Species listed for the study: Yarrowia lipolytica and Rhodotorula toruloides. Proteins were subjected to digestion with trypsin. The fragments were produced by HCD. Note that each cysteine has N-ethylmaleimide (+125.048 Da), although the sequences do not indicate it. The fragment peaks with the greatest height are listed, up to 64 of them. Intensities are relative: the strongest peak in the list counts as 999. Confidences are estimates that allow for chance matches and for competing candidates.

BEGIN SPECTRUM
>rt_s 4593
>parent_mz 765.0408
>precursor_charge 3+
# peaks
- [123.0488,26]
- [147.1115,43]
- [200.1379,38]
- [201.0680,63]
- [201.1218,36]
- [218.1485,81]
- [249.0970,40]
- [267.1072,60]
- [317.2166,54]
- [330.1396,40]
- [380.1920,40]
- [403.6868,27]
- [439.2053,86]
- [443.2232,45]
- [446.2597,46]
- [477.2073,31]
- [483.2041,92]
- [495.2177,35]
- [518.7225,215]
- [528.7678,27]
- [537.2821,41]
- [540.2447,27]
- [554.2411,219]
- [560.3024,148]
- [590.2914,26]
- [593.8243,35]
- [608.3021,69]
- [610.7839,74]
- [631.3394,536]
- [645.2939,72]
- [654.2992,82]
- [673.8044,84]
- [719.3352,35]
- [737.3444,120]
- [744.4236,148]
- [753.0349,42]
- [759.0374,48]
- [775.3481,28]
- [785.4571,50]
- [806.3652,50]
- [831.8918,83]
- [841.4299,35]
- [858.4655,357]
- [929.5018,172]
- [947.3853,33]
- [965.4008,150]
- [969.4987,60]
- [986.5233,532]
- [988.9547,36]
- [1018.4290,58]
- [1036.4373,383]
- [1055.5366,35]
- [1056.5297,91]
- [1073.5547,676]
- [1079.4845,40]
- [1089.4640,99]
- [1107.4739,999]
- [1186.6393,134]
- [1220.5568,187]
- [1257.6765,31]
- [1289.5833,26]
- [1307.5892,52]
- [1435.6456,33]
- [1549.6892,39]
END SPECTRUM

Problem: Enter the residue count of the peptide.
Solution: Residue count: 21.

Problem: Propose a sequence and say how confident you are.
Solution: EHLDIECAALSGANIANEVAK
Confidence in the match: confident

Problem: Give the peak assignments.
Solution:
b9 1107.47
y11 1073.55
y6 631.34
y10 986.52
b8 1036.44
y8 858.47
b9++ 554.24
b8++ 518.72
b10 1220.56
y9 929.50
b7 965.40
y7 744.42
y5 560.30
y12 1186.64
b6 737.34
b9-H2O 1089.46
b7++ 483.20
y11-NH3 1056.53
b12-H2O++ 673.80
b15++ 831.89
b11++ 654.30
y2 218.15
b10++ 610.78
b11-H2O++ 645.29
b5 608.30
b2 267.11
y10-NH3 969.50
b8-H2O 1018.43
y3 317.22
b11 1307.59
precursor-H2O+++ 759.04
y4 446.26
y1 147.11
y11++ 537.28
b3 380.19
a9 1079.48
int(SGAN) 330.14
b2-H2O 249.10
b14 1549.69
y2-H2O 200.14
y2-NH3 201.12
b18++ 988.95
b4 495.22
y12++ 593.82
y11-H2O 1055.54
b6-H2O 719.34
b13 1435.65
b7-H2O 947.39
y13 1257.68
b4-H2O 477.21
b14++ 775.35
y11-NH3++ 528.77
b5-H2O 590.29
b11-H2O 1289.58

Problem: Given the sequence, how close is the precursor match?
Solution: The calculated m/z comes out at 765.0425, for an error of -2.2 ppm.

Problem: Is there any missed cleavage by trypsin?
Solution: Missed sites: 0.

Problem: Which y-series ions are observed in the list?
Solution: y1, y2, y3, y4, y5, y6, y7, y8, y9, y10, y11, y12 and y13.